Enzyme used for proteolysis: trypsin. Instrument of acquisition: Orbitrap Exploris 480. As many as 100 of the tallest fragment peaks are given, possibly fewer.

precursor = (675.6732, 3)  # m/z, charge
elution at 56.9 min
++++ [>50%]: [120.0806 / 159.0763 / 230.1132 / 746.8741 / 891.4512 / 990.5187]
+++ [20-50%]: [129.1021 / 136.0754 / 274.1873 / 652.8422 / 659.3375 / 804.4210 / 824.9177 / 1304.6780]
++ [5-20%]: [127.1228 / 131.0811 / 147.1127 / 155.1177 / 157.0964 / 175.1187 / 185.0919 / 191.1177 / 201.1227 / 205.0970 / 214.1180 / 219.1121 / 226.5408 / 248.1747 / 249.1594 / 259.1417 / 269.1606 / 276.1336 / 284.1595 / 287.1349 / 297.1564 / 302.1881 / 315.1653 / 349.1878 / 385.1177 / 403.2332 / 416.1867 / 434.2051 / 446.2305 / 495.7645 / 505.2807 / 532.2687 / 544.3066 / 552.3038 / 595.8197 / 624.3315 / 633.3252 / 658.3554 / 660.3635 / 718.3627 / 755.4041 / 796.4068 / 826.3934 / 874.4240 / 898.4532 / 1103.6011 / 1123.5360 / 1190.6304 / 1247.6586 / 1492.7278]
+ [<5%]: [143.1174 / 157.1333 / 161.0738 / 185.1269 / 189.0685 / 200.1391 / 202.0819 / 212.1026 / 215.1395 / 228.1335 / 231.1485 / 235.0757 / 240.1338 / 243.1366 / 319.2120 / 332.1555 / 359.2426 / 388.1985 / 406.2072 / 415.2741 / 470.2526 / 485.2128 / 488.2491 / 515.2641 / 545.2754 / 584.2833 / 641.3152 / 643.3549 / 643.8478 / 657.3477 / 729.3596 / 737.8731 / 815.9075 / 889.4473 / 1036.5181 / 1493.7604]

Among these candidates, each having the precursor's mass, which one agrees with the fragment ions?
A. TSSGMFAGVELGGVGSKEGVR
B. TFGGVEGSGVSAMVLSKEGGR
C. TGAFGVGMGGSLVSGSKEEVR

C

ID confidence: 0.99
Peaks accounted for: 120.0806 Imm-F | 129.1021 int GV-CO | 131.0811 a2 | 157.0964 int GV | 159.0763 b2 | 161.0738 int GM-CO | 175.1187 y1 | 189.0685 int GM | 191.1177 int AF-CO | 201.1227 int SL | 202.0819 int GGS | 205.0970 int FG | 212.1026 b3-H2O | 214.1180 int GVG | 219.1121 int AF | 230.1132 b3 | 274.1873 y2 | 276.1336 int GAF | 315.1653 int GGSL | 403.2332 y3 | 406.2072 a5 | 416.1867 b5-H2O | 434.2051 b5 | 446.2305 y8(2+) | 495.7645 y9(2+) | 515.2641 b6-H2O | 532.2687 y4 | 552.3038 y10(2+) | 595.8197 y11(2+) | 624.3315 y12(2+) | 652.8422 y13(2+) | 660.3635 y5 | 718.3627 y14(2+) | 737.8731 y15-H2O(2+) | 746.8741 y15(2+) | 796.4068 y16(2+) | 804.4210 y7 | 815.9075 y17-H2O(2+) | 824.9177 y17(2+) | 874.4240 y8-NH3 | 889.4473 y18-H2O(2+) | 891.4512 y8 | 898.4532 y18(2+) | 990.5187 y9 | 1103.6011 y10 | 1190.6304 y11 | 1247.6586 y12 | 1304.6780 y13 | 1492.7278 y15